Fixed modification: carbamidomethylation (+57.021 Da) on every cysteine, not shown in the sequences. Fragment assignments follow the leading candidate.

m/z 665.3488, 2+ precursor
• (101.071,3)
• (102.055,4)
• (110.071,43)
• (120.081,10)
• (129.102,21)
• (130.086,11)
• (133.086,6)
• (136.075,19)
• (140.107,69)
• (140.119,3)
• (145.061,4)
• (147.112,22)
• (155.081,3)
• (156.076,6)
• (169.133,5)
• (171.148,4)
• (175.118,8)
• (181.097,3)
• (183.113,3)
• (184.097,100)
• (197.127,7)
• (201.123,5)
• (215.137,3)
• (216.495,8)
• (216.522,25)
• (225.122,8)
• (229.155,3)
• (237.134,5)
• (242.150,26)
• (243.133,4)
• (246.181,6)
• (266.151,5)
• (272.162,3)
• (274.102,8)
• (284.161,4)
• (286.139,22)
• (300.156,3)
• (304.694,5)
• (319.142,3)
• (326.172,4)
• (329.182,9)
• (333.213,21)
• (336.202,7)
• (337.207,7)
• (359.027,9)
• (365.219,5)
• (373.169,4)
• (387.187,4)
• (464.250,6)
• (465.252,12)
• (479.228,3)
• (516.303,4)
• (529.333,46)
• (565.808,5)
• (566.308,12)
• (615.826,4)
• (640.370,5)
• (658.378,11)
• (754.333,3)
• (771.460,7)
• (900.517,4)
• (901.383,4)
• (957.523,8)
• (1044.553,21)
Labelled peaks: 102.06 [Imm-E]; 129.10 [y1-H2O]; 130.09 [y1-NH3]; 147.11 [y1]; 229.16 [y2-NH3]; 246.18 [y2]; 266.15 [int. PVS-H2O]; 274.10 [int. SGE]; 284.16 [int. PVS]; 286.14 [b2]; 300.16 [int. GEI]; 326.17 [int. EPV]; 333.21 [y3]; 373.17 [b3]; 387.19 [int. SGEI]; 529.33 [y5]; 640.37 [y6-H2O]; 658.38 [y6]; 771.46 [y7]; 957.52 [y9]; 1044.55 [y10]
Best candidate: GK[Succinyl]SGEIEPVSVK
Confidence: confident, 99%
Formula: C57H96N14O22
Monoisotopic mass: 1328.6824 Da
Bonds covered: 8 of 11
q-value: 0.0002
Stretches of unproven order: G1-K2, G4-E5, P8-V9

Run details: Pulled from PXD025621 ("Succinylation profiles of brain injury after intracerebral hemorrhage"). The sample was obtained from Mus musculus. Recorded for this sample: strain: C57BL/6; material: brain tissue; treatment: sham (saline injection); time: 3 days after surgery; extract: succinyllysine-enriched peptides. Proteins were cut into peptides with trypsin. Measured on Q Exactive HF (HCD).